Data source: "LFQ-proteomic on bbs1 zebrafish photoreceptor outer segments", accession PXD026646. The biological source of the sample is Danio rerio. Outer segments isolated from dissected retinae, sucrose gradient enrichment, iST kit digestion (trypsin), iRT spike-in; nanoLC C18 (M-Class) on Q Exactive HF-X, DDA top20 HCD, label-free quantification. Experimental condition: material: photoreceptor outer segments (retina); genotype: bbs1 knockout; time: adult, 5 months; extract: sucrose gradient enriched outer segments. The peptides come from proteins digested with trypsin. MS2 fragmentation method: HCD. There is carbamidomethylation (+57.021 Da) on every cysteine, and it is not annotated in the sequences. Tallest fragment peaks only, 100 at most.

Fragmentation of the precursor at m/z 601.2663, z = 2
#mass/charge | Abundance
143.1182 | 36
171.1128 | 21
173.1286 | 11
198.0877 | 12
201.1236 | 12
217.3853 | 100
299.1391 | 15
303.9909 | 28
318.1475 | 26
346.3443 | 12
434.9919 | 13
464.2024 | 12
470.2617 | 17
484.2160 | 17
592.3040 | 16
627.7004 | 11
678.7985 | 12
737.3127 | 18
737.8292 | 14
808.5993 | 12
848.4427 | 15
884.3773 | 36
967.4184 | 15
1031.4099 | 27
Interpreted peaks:
464.2024,y4
737.3127,y6
884.3773,y7
1031.4099,y8
171.1128,b2
318.1475,b3
967.4184,y8-CH4SO
143.1182,a2
Peptide call: AVM[Oxidation]FCLSDDK (0.90)
Modifications: oxidation on M3
Calculated mass: 1200.5155 Da
Precursor mass error: +2.1 ppm
Matched intensity: 38%
From protein: Cofilin-1 (cfl1, Q6TH32)
Position in protein: 36-45
Species: Danio rerio
Measured neutral mass: 1200.518 Da